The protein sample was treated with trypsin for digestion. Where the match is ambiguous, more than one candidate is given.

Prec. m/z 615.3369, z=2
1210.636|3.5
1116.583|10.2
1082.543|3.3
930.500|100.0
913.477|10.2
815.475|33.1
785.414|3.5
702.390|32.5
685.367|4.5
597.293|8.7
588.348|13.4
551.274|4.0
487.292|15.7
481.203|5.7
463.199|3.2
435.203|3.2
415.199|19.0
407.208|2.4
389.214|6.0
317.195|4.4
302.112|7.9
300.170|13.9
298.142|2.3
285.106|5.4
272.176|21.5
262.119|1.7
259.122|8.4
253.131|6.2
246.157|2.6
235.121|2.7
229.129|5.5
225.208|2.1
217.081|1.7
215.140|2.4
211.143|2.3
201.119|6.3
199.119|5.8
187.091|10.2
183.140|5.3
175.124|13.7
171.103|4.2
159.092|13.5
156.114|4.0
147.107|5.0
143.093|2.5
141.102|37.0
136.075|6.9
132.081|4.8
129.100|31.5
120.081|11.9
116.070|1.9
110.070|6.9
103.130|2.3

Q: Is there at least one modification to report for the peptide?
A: None to report.

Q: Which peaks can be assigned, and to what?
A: y(2) +AR 246.157, y(3) +A 317.195, y(6) +TGI 588.348, y(7) +N 702.390, y(8) +L 815.475, y(9) +D 930.500, y(10) +W 1116.583, b(2) +LW 300.170, b(3) +D 415.199, b(8) 913.477, y(2)-17 229.129, y(7)-17 685.367, a(2) 272.176, internal WD 302.112, imm(W) 159.092

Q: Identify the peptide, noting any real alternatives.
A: LWDLNTGIAAR
Estimated probability: 0.99

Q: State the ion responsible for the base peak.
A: Identity of m/z 930.500: y(9) - the last 9 residues (DLNTGIAAR), charge 1+.

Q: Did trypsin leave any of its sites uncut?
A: Missed sites: 0.

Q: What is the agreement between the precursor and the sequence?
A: The error is +2.3 ppm, given a calculated m/z of 615.3355.